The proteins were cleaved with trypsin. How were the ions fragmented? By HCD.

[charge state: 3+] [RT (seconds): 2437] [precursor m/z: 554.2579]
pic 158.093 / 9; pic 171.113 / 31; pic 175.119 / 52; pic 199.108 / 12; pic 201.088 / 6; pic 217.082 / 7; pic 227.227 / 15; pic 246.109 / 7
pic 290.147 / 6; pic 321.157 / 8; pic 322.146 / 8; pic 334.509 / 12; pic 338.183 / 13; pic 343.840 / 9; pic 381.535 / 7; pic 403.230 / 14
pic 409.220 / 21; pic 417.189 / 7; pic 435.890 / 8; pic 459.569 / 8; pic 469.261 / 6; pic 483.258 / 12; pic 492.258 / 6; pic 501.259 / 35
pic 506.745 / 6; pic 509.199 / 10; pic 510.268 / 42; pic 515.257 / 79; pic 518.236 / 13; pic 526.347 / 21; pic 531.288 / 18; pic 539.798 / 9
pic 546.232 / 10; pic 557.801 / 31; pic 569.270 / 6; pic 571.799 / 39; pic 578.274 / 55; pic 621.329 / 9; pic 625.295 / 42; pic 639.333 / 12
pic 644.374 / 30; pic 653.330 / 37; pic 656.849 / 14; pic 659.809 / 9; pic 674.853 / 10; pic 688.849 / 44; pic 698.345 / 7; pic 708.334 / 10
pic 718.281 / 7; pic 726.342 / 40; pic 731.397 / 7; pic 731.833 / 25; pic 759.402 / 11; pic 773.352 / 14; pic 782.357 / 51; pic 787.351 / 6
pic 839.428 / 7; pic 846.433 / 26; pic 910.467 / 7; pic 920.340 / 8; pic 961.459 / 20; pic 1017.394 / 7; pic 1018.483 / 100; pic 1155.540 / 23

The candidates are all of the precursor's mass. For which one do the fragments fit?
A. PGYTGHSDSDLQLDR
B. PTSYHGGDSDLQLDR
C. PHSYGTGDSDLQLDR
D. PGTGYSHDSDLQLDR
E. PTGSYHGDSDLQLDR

(E)

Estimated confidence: 0.99
Assignments: y1-NH3 (158.093); a2 (171.113); y1 (175.119); b2 (199.108); internal TGS (246.109); y2 (290.147); b6 2+ (322.146); y3 (403.230); b10 2+ (509.199); y4 (531.288); y10-H2O 2+ (569.270); y10 2+ (578.274); y5 (644.374); y11 2+ (659.809); y13 2+ (731.833); y6 (759.402); y14-H2O 2+ (773.352); y14 2+ (782.357); y7 (846.433); y8 (961.459); b10 (1017.394); y9 (1018.483); y10 (1155.540)